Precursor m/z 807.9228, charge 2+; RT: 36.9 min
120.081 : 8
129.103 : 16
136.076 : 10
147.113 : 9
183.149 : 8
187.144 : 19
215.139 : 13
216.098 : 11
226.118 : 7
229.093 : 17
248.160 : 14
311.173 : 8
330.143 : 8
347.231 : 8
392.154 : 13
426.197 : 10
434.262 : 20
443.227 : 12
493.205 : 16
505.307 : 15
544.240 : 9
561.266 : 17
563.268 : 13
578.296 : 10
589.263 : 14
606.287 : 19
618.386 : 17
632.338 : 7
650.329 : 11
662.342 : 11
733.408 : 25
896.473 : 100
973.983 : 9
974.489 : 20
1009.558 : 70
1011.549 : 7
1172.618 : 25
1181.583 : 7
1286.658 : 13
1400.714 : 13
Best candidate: ITNNYIYDLASVTK
Assignment confidence: 99%
PTMs: none | Mass error: +0.6 ppm | Explained intensity: 81% | Bond coverage: 12 of 13 | Species: Cellulophaga lytica | Observed mass: 1613.831 Da
What each peak is:
y1-H2O 129.103
imm(Y) 136.076
y1 147.113
a2 187.144
b2 215.139
TN internal 216.098
NN internal 229.093
y2 248.160
b3-H2O 311.173
TNN internal 330.143
y3 347.231
NNY internal 392.154
b4-NH3 426.197
y4 434.262
b4 443.227
TNNY internal 493.205
y5 505.307
y10-NH3 2+ 578.296
b5-NH3 589.263
b5 606.287
y6 618.386
y7 733.408
y8 896.473
y9 1009.558
y10 1172.618
b10 1181.583
y11 1286.658
y12 1400.714

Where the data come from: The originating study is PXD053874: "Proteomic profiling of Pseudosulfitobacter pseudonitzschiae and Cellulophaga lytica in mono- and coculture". Organisms in this study: Cellulophaga lytica and Pseudosulfitobacter pseudonitzschiae. The digest was prepared with trypsin. Fragmentation by HCD; spectra measured on Orbitrap Exploris 480.